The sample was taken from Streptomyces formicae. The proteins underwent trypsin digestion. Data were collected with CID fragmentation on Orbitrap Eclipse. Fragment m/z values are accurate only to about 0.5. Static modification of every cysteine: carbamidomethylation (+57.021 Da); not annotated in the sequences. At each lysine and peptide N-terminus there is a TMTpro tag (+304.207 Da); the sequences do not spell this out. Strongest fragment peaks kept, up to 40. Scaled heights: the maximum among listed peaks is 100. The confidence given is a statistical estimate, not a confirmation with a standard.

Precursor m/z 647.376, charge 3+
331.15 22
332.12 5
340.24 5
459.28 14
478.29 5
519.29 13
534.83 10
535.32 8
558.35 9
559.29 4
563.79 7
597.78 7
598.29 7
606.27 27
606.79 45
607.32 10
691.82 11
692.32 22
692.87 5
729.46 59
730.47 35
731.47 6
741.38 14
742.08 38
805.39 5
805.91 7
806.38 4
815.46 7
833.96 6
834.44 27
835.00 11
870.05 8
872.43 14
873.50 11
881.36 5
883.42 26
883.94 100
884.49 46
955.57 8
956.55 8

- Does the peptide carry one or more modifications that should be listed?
  No modifications to list.

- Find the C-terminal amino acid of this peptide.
  It is arginine (R).

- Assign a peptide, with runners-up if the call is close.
  TLPIPELGQEVQGVR (secure)

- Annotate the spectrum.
  y(3) at 331.15, y(4) at 459.28, b(2) at 519.29, b(7)^2 at 534.83, y(5) at 558.35, y(11)^2 at 606.79, b(10)^2 at 692.32, b(4) at 729.46, b(4) M+1 at 730.47, b(11)^2 at 741.38, b(12)^2 at 805.39, y(7) at 815.46, b(13)^2 at 834.44, y(8) at 872.43, b(14)^2 at 883.94, b(6) at 955.57

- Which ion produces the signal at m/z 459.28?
  At m/z 459.28: y(4), corresponding to the last 4 residues (QGVR), charge 1+.

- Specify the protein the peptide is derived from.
  ATPase dynein-related AAA domain-containing protein (KY5_4894, A0A291QE66), residues 208 to 222.

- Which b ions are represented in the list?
  b2, b4, b6, b7, b10, b11, b12, b13 and b14.